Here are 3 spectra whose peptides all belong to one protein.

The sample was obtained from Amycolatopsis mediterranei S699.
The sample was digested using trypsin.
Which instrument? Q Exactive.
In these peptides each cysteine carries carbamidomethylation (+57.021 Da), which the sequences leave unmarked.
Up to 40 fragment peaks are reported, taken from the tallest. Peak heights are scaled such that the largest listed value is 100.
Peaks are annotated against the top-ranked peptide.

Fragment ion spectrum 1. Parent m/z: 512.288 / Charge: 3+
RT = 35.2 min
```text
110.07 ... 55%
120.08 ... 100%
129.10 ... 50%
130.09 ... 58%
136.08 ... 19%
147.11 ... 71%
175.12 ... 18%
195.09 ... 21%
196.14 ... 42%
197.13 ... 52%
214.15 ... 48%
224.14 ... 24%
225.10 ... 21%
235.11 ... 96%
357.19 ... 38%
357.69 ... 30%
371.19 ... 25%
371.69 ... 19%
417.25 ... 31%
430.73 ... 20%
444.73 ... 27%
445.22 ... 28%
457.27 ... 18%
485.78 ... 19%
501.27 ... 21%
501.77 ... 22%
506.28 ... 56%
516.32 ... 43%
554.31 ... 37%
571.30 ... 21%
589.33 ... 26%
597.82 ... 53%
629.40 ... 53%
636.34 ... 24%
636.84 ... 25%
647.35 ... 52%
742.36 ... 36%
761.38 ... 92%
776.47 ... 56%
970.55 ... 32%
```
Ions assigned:
147.11	y1
417.25	y4
516.32	y5
629.40	y6
776.47	y7
457.27	y8^2+
970.55	y9
485.78	y9^2+
554.31	y10^2+
597.82	y11^2+
647.35	y12^2+
129.10	y1-H2O
130.09	y1-NH3
224.14	b2-H2O
742.36	b7-NH3
371.19	b7-H2O^2+
371.69	b7-NH3^2+
444.73	b8-H2O^2+
445.22	b8-NH3^2+
501.27	b9-H2O^2+
501.77	b9-NH3^2+
636.34	b12-H2O^2+
214.15	a2
506.28	parent-H2O^3+
195.09	int HG
225.10	int SH
110.07	immonium H
120.08	immonium F
636.84	b12-H2O^2+ isotope
Top hit: QLVSHGHFLVNGVK [secure, 99%]

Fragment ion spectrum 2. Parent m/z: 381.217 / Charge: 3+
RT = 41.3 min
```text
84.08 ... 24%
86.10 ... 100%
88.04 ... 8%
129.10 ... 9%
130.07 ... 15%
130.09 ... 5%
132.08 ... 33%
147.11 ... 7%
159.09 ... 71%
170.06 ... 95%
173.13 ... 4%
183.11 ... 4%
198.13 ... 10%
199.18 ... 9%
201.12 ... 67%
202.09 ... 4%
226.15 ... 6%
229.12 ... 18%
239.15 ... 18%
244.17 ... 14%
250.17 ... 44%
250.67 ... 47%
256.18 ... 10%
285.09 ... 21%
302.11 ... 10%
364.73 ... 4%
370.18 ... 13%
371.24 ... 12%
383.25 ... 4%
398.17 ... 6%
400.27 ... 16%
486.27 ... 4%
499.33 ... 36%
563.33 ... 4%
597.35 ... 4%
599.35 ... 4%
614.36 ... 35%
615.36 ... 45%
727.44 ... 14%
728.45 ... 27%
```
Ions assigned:
147.11	y1
244.17	y2
400.27	y3
499.33	y4
250.17	y4^2+
614.36	y5
727.44	y6
302.11	b2
129.10	y1-H2O
130.09	y1-NH3
226.15	y2-H2O
201.12	int DI-CO
229.12	int DI
256.18	int VR
84.08	immonium K-NH3
86.10	immonium L/I
88.04	immonium D
159.09	immonium W
Top hit: WDIIDVRPK [secure, 99%]

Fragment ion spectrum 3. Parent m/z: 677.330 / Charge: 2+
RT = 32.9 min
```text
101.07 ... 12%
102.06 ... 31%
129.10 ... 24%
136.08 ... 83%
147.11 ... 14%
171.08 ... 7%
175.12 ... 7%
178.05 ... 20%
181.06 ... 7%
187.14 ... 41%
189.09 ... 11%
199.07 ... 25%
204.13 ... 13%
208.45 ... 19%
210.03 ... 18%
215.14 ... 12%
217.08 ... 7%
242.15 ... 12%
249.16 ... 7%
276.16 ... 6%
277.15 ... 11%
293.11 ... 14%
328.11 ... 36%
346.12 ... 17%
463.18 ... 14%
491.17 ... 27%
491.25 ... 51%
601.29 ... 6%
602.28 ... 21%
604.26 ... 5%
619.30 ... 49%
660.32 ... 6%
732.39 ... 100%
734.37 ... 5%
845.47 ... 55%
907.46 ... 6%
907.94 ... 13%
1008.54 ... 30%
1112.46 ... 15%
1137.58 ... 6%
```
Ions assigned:
147.11	y1
276.16	y2
491.25	y4
619.30	y5
732.39	y6
845.47	y7
1008.54	y8
1137.58	y9
217.08	b2
346.12	b3
129.10	y1-H2O
601.29	y5-H2O
602.28	y5-NH3
199.07	b2-H2O
328.11	b3-H2O
491.17	b4-H2O
604.26	b5-H2O
102.06	a1
189.09	a2
242.15	int LQ
249.16	int YL-CO
277.15	int YL
293.11	int EY
101.07	immonium Q
136.08	immonium Y
Top hit: ESEYLLQSQEK [secure, 99%]

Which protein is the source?
Small ribosomal subunit protein uS4 (rpsD, A0A9R0NRC1).

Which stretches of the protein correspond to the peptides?
ESEYLLQSQEK (43-53), QLVSHGHFLVNGVK (111-124), WDIIDVRPK (135-143).

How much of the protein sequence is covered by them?
34 of 201 residues covered (17%).